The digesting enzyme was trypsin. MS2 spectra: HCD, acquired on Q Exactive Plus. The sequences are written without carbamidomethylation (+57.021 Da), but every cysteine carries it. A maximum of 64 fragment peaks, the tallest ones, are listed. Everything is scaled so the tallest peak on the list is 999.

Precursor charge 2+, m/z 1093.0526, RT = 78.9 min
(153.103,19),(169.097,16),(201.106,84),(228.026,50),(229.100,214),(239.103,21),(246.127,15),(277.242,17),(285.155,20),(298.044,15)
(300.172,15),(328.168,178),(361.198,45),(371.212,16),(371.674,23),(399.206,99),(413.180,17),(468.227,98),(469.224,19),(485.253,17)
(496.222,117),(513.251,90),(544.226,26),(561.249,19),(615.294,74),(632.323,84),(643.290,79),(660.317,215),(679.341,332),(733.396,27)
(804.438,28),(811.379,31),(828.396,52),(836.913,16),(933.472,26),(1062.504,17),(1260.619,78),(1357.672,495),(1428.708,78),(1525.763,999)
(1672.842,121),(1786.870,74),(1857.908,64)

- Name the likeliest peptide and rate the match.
  PMVANFPAPPTEEASTAIWR (90%)

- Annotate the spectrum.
  169.097 (int. PA); 201.106 (a2); 229.100 (b2); 285.155 (int. VAN); 300.172 (a3); 328.168 (b3); 361.198 (y2); 371.212 (a4); 399.206 (b4); 485.253 (a5); 496.222 (b5-NH3); 513.251 (b5); 632.323 (a6); 643.290 (b6-NH3); 660.317 (b6); 679.341 (y12^2); 733.396 (y6); 804.438 (y7); 811.379 (b8-NH3); 828.396 (b8); 836.913 (y15^2); 933.472 (y8); 1260.619 (y11); 1357.672 (y12); 1428.708 (y13); 1525.763 (y14); 1672.842 (y15); 1786.870 (y16); 1857.908 (y17)

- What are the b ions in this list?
  b2, b3, b4, b5, b6 and b8.

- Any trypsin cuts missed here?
  None.

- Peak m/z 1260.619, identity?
  The signal at m/z 1260.619 is annotated y11: the last 11 residues (PTEEASTAIWR), charge 1+.

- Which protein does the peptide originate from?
  Soluble lytic murein transglycosylase SdpA (sdpA, A0A0H3C7P1), residues 286 to 305.